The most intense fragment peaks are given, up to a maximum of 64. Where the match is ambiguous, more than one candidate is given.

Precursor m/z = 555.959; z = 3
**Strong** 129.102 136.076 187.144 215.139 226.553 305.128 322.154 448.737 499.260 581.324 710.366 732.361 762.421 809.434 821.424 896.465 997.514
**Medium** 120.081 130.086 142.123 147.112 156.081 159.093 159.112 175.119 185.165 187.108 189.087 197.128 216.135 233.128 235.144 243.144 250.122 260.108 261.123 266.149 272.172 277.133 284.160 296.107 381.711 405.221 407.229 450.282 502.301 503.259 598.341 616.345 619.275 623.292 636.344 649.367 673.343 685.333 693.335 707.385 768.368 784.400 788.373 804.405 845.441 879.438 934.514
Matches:
* KVM(+15.99)EDILNAFREGK: good
Modifications: oxidation on M3; Theoretical neutral mass: 1664.8556 Da; Intensity explained: 19%; Protein: (E)-4-hydroxy-3-methyl-but-2-enyl pyrophosphate reductase (Ferpe_1885, H9UEJ1); Position in protein: 406-419; Taxon: Fervidobacterium pennivorans; Residues the ladder does not order: K1-D5, F10-G13
Assignments:
120.081: immonium F
129.102: y1-H2O+
130.086: y1-NH3+
147.112: y1+
187.108: y2-NH3+
619.275: b5+
636.344: y5+
707.385: y6+
732.361: b6+
804.405: y7-NH3+
821.424: y7+
845.441: b7+
934.514: y8+

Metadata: Species of origin: Fervidobacterium pennivorans DSM 9078. Sample conditions: strain: DSM 9078; genome: CP003260. Cleaved with trypsin. Instrument: Orbitrap Exploris 480.